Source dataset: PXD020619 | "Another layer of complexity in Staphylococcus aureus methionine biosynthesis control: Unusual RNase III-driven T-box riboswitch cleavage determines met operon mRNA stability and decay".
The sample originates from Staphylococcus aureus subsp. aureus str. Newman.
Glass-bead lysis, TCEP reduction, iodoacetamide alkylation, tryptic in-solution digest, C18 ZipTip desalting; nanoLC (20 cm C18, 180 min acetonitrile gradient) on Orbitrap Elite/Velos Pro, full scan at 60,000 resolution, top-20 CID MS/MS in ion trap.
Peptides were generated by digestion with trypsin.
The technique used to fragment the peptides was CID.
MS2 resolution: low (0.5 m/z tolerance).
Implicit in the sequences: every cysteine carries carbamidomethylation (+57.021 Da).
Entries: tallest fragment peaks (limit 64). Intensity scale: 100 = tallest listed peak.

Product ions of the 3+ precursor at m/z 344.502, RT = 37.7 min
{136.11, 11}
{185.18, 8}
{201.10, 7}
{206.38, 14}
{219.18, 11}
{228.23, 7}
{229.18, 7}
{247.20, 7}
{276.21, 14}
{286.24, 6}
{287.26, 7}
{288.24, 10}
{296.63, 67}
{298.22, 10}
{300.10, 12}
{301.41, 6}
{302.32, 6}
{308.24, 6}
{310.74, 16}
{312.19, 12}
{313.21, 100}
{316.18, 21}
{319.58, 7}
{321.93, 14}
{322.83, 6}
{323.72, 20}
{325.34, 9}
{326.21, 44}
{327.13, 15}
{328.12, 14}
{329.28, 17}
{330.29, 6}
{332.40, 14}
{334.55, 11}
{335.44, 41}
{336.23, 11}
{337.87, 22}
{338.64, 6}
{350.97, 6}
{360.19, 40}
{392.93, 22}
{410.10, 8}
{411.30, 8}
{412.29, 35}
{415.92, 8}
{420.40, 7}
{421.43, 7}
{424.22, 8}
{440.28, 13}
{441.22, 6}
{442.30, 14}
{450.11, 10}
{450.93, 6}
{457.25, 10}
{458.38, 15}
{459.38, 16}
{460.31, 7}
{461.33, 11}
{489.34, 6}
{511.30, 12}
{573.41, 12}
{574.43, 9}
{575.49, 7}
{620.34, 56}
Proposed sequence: DHGFYVQR(+10.01) (confidence 0.95)
Formula: C40[13C]6H64N10[15N]4O13
Theoretical neutral mass: 1030.4860 Da
Matched intensity: 31%
Bonds covered: 4 of 7
Taxon: Staphylococcus aureus
Measured neutral mass: 1030.484 Da
Residues the ladder does not order: D1-F4
Peaks accounted for: 136.11 imm Y, 185.18 y1, 229.18 b4^2, 288.24 y4^2, 310.74 b5^2, 313.21 y2, 360.19 b6^2, 412.29 y3, 424.22 b7^2, 457.25 b4, 620.34 b5